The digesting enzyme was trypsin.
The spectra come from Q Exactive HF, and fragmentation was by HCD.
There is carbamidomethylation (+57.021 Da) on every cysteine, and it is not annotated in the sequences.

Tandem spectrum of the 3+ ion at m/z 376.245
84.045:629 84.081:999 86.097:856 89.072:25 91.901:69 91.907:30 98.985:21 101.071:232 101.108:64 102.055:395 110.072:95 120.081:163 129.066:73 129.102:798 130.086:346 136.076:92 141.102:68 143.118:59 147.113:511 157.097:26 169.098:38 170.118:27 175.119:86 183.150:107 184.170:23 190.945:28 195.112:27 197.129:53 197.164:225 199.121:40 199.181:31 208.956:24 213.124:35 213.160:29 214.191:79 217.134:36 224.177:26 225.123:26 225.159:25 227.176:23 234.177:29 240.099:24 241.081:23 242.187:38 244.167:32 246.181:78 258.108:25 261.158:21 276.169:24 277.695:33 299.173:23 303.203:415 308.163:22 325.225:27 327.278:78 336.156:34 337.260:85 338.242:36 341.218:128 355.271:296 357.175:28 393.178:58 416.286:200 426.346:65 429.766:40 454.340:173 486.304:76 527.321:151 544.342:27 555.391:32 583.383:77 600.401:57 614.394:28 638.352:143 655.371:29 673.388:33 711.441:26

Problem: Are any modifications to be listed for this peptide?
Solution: Negative.

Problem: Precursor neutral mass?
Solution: Neutral mass: 1125.713 Da; formula: (m/z − 1.00728) × 3.

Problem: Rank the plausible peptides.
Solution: KIIVEQLGVK (very high, 99%)

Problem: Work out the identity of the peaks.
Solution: E-H2O immonium at 84.05 | K-NH3 immonium at 84.08 | L/I immonium at 86.10 | Q immonium at 101.07 | a1 at 101.11 | E immonium at 102.06 | y1-H2O at 129.10 | y1-NH3 at 130.09 | y1 at 147.11 | a2 at 214.19 | b2-H2O at 224.18 | b2-NH3 at 225.16 | b2 at 242.19 | y2 at 246.18 | int(QLG) at 299.17 | y3 at 303.20 | a3 at 327.28 | b3-H2O at 337.26 | b3-NH3 at 338.24 | b3 at 355.27 | int(VEQ) at 357.18 | y4 at 416.29 | a4 at 426.35 | b4 at 454.34 | y5-NH3 at 527.32 | y5 at 544.34 | b5 at 583.38 | y6 at 673.39 | b6 at 711.44

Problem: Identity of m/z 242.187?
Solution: The peak at m/z 242.187 is the ion b2, which here means the first 2 residues (KI), charge 1+.

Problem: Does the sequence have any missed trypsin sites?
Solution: Missed after K1; count 1.

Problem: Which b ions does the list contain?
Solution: b2, b3, b4, b5 and b6.